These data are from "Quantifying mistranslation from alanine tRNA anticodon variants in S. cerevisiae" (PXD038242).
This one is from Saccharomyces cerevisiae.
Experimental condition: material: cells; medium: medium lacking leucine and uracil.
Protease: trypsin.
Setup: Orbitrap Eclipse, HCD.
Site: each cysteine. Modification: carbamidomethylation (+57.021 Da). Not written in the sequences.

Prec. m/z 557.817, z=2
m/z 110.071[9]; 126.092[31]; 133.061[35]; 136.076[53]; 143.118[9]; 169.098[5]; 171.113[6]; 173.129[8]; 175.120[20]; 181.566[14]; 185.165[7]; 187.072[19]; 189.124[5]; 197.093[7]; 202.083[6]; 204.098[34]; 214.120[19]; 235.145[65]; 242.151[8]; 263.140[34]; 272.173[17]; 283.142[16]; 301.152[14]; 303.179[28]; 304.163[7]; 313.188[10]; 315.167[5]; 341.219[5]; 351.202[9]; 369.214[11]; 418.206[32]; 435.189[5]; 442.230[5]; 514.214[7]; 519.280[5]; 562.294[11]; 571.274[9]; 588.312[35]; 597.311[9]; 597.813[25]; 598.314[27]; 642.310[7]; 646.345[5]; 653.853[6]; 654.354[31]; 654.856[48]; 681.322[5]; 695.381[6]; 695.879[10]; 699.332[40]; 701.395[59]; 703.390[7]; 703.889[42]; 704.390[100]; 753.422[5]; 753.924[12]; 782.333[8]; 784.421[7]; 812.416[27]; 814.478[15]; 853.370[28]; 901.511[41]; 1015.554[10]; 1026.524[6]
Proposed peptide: VVSQIK(+42.01)NER [0.99]
Backbone bonds with an ion: 6 of 8 | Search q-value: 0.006 | Source protein: Myosin-5 (MYO5, Q04439) | Observed mass: 1113.619 Da | Order taken from the database: V2-Q4
Peak labels:
126.092  immonium K(ac)-NH3
143.118  immonium K(ac)
175.120  y1
304.163  y2
351.202  y5 2+
418.206  y3
588.312  y4
701.395  y5
1015.554  y8